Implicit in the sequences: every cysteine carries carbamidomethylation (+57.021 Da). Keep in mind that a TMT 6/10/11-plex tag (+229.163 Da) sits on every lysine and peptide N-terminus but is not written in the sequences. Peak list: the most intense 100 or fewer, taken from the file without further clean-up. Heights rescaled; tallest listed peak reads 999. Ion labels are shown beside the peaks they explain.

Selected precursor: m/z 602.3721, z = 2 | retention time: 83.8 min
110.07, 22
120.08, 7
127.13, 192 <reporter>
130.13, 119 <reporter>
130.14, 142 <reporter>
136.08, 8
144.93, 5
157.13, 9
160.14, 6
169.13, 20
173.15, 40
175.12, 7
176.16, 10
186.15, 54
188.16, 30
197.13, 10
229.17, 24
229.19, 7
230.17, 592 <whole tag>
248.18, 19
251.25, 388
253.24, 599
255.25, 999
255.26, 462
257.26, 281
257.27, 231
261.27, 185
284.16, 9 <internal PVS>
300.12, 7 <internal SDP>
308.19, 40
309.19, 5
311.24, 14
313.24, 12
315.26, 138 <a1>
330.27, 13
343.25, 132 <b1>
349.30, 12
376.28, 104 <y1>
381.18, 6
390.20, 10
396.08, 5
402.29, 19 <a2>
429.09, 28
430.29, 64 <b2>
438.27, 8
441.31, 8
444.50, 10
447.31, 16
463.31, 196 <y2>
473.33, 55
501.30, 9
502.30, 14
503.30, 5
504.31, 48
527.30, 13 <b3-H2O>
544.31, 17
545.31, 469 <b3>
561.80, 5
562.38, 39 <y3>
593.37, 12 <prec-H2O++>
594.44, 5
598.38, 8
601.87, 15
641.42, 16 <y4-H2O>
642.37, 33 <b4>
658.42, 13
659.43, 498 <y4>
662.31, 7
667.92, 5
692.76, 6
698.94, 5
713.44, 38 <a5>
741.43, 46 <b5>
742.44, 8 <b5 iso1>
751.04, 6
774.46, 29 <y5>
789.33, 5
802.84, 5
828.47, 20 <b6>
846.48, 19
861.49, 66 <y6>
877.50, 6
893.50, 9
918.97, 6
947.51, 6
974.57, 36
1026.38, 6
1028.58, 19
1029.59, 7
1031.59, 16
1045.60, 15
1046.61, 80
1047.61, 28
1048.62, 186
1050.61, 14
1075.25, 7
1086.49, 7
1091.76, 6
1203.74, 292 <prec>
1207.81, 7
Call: LSDPVSK (99%)
Modified residues: only the fixed ones | Monoisotopic mass: 1202.7276 Da | Error: +1.7 ppm | Explained intensity: 43% | Bonds covered: 6 of 6 | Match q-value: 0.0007 | From protein: Cystathionine beta-synthase (A0A3Q2D3F5) | Location: 499-505

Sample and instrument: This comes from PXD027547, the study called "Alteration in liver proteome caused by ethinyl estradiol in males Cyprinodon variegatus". The sample was sourced from Cyprinodon variegatus. Experimental condition: run type: fraction series; material: liver; sex: male; TMT mix: 5 ethinyl estradiol 100 ng/L pools and 5 solvent control (DMSO) pools; time: 7 days exposure. Enzyme used for proteolysis: trypsin. Acquired on LTQ Orbitrap Elite.